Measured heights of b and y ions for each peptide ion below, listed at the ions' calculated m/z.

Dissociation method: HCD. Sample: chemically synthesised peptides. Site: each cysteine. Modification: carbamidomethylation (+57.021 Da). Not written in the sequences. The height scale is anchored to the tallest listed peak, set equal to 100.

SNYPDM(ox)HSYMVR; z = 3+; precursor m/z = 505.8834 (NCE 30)
175.119 [8] y1
202.082 [43] b2
274.187 [1] y2
365.146 [3] b3
396.695 [8] y6^2+
405.228 [5] y3
470.212 [15] y7^2+
527.726 [20] y8^2+
568.291 [6] y4
576.252 [100] y9^2+
655.323 [19] y5
657.784 [35] y10^2+
792.382 [12] y6
939.418 [3] y7
1054.444 [4] y8

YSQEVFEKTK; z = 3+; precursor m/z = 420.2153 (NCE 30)
147.113 [21] y1
248.160 [32] y2
251.103 [16] b2
326.687 [15] y5^2+
376.255 [37] y3
379.161 [6] b3
440.742 [4] y7^2+
504.772 [4] y8^2+
505.298 [51] y4
508.204 [21] b4
548.288 [35] y9^2+
607.272 [1] b5
652.366 [100] y5
751.435 [42] y6
880.477 [56] y7

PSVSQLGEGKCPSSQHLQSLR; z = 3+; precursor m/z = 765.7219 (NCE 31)
175.119 [24] y1
185.092 [41] b2
284.160 [27] b3
371.193 [16] b4
375.235 [14] y3
377.222 [13] y6^2+
499.251 [22] b5
503.294 [27] y4
572.277 [9] b11^2+
576.810 [20] y10^2+
612.335 [14] b6
616.378 [21] y5
656.825 [16] y11^2+
664.319 [11] b13^2+
720.872 [13] y12^2+
749.383 [36] y13^2+
753.437 [28] y6
813.904 [18] y14^2+
842.415 [100] y15^2+
881.495 [11] y7
898.957 [63] y16^2+
962.987 [27] y17^2+
968.527 [9] y8
1006.503 [70] y18^2+
1056.037 [10] y19^2+
1099.553 [32] y20^2+
1152.612 [64] y10
1312.643 [30] y11

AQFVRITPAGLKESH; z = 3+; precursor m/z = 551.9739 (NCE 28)
156.077 [17] y1
200.103 [41] b2
243.109 [11] y2
250.627 [2] y4^2+
301.674 [4] b5^2+
307.169 [3] y5^2+
335.680 [9] y6^2+
347.171 [5] b3
358.216 [4] b6^2+
371.198 [1] y7^2+
372.151 [6] y3
408.740 [18] b7^2+
419.725 [46] y8^2+
446.240 [1] b4
457.266 [4] b8^2+
470.248 [4] y9^2+
492.785 [3] b9^2+
500.246 [11] y4
521.296 [3] b10^2+
577.838 [1] b11^2+
602.341 [5] b5
604.841 [4] y11^2+
613.330 [4] y5
654.375 [15] y12^2+
670.352 [18] y6
706.406 [11] b13^2+
715.425 [7] b6
727.909 [100] y13^2+
741.389 [10] y7
749.922 [7] b14^2+
791.939 [4] y14^2+
816.473 [20] b7
838.442 [32] y8
939.489 [1] y9
984.562 [3] b9
1041.584 [5] b10
1154.668 [2] b11

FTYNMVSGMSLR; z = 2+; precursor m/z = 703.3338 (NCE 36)
175.119 [21] y1
249.123 [20] b2
288.203 [3] y2
375.235 [7] y3
412.187 [1] b3
506.276 [4] y4
526.230 [5] b4
563.297 [25] y5
650.329 [100] y6
657.270 [4] b5
749.397 [79] y7
880.438 [44] y8
994.481 [49] y9
1157.544 [34] y10
1258.592 [4] y11

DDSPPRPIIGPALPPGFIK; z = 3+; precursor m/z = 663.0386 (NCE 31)
147.113 [11] y1
204.136 [3] y3^2+
231.061 [15] b2
260.197 [6] y2
318.093 [5] b3
329.700 [10] y6^2+
470.287 [18] y9^2+
524.775 [6] b10^2+
561.340 [8] y5
573.301 [3] b11^2+
608.820 [7] b12^2+
658.392 [100] y6
771.476 [12] y7
786.985 [12] y15^2+
835.511 [20] y16^2+
842.513 [6] y8
878.437 [10] b8
879.027 [6] y17^2+
939.566 [13] y9
991.521 [12] b9
996.588 [6] y10
1048.542 [20] b10
1216.632 [9] b12

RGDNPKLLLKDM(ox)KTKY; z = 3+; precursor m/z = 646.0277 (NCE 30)
182.081 [54] y1
310.176 [54] y2
329.157 [35] b3
334.677 [26] b6^2+
391.219 [95] b7^2+
411.224 [19] y3
443.200 [100] b4
447.761 [55] b8^2+
504.303 [35] b9^2+
521.784 [14] y8^2+
540.253 [11] b5
568.351 [43] b10^2+
578.326 [13] y9^2+
625.864 [35] b11^2+
634.868 [15] y10^2+
668.347 [56] b6
686.354 [18] y5
763.430 [37] b13^2+
781.432 [40] b7
801.381 [30] y6
813.953 [35] b14^2+
894.516 [22] b8
929.476 [43] y7
1007.600 [21] b9
1042.560 [25] y8
1155.644 [19] y9
1268.728 [13] y10

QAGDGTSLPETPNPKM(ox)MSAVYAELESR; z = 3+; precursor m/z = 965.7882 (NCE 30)
175.119 [6] y1
200.103 [5] b2
262.151 [4] y2
504.278 [2] y4
633.320 [2] y5
704.357 [5] y6
814.395 [8] y14^2+
867.421 [6] y7
871.416 [2] y15^2+
919.942 [8] y16^2+
966.489 [100] y8
970.466 [7] y17^2+
1037.526 [2] y9
1083.514 [31] y19^2+
1124.558 [2] y10
1140.056 [2] y20^2+
1183.572 [7] y21^2+
1255.599 [5] y11
1262.607 [2] y23^2+
1348.631 [2] y25^2+
1402.634 [3] y12

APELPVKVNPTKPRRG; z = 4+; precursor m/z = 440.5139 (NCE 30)
169.097 [11] b2
298.140 [8] b3
384.904 [5] y10^3+
406.248 [18] y7^2+
411.224 [2] b4
417.926 [2] y11^3+
450.277 [100] y12^3+
463.270 [28] y8^2+
487.972 [39] y13^3+
512.804 [37] y9^2+
530.986 [21] y14^3+
563.337 [31] y15^3+
576.852 [43] y10^2+
626.386 [19] y11^2+
674.912 [60] y12^2+
731.454 [6] y13^2+
795.976 [3] y14^2+

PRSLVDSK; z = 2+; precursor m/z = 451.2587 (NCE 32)
147.113 [23] y1
227.642 [1] b4^2+
234.145 [73] y2
334.690 [4] b6^2+
341.193 [1] b3
349.172 [5] y3
378.206 [1] b7^2+
448.240 [1] y4
454.277 [7] b4
553.346 [11] b5
561.324 [1] y5
648.356 [3] y6
668.373 [100] b6
755.405 [10] b7
804.457 [1] y7

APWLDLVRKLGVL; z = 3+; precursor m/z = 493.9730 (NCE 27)
132.102 [9] y1
169.097 [33] b2
231.170 [2] y2
288.192 [1] y3
343.240 [1] y6^2+
355.176 [5] b3
392.774 [1] y7^2+
401.276 [1] y4
449.316 [21] y8^2+
468.261 [1] b4
476.274 [1] b8^2+
506.829 [15] y9^2+
529.371 [1] y5
563.371 [41] y10^2+
583.287 [2] b5
596.864 [1] b10^2+
625.374 [1] b11^2+
656.411 [100] y11^2+
674.909 [1] b12^2+
685.472 [1] y6
704.937 [25] y12^2+
784.540 [1] y7
897.624 [1] y8
1012.651 [3] y9
1125.735 [1] y10
1311.815 [1] y11

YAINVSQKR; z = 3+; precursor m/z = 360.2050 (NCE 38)
175.119 [50] y1
235.108 [12] b2
259.656 [4] y4^2+
303.214 [13] y2
309.190 [4] y5^2+
348.192 [1] b3
366.212 [5] y6^2+
422.754 [2] y7^2+
431.272 [16] y3
458.272 [1] y8^2+
462.235 [1] b4
518.305 [100] y4
617.373 [45] y5
731.416 [91] y6
844.500 [1] y7